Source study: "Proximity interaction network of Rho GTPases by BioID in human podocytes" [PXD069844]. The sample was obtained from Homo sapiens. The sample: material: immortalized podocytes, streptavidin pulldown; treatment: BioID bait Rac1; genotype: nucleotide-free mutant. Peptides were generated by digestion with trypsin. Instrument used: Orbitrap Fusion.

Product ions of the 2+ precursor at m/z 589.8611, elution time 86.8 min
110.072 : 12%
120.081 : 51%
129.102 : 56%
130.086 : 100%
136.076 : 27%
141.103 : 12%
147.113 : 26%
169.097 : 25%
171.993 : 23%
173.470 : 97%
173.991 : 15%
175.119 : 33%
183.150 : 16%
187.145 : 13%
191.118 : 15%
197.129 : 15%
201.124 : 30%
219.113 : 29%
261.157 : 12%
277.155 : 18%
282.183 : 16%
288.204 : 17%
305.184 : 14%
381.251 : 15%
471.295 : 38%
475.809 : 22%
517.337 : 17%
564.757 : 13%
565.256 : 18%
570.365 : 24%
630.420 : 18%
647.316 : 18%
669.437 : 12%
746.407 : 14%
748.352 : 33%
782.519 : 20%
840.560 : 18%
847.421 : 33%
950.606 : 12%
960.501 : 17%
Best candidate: VEPALVVPINK
Probability correct: 99%
Formula: C55H95N13O15
Source protein: Rhotekin-2 (RTKN2, Q8IZC4)
Protein positions: 330-340
Stretches of unproven order: V1-E2, P3-A4, P8-I9
Peak identities: 129.102: y1-H2O, 130.086: y1-NH3, 147.113: y1, 201.124: a2, 261.157: y2, 282.183: int. PAL, 381.251: int. PALV, 471.295: y4, 475.809: y9^2+, 570.365: y5, 669.437: y6, 782.519: y7, 950.606: y9